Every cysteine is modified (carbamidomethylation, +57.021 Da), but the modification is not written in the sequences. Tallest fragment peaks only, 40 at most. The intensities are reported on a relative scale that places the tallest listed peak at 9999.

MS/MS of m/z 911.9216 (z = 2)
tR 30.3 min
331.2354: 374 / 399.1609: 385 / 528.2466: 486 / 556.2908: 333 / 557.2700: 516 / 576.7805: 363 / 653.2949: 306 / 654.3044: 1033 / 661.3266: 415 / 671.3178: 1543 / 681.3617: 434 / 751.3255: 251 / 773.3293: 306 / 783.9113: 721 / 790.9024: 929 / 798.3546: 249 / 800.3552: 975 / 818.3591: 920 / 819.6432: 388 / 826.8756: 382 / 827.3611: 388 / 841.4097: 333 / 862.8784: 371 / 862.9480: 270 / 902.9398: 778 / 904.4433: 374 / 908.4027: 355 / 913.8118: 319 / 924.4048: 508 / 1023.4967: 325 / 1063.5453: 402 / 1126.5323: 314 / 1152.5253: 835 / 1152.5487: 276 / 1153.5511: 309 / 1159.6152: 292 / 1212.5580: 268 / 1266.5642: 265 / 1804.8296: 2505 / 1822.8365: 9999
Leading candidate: GLGGSGGAGGPPGTPY[Phospho]ELAK
Confidence in the match: 0.85
Not ruled out: none
Mods: phosphorylation on Y16
Calculated monoisotopic mass: 1821.8298 Da
Precursor error: -0.7 ppm
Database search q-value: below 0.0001
Neutral mass: 1821.829 Da
Stretches of unproven order: G1-L2, G4-A8, P11-T14, P15-E17, L18-K20
Ions assigned:
y3 331.2354
b8 557.2700
y10++ 576.7805
b10-H2O 653.2949
b10 671.3178
y17++ 798.3546
y6 800.3552
y18-NH3++ 818.3591
y18++ 826.8756
p-H3PO4++ 862.9480
b13-H2O 904.4433
b14 1023.4967
y10 1152.5253
y12 1266.5642
p 1822.8365

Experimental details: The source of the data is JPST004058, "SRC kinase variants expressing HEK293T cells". Sample from Homo sapiens. Proteins were proteolysed with trypsin.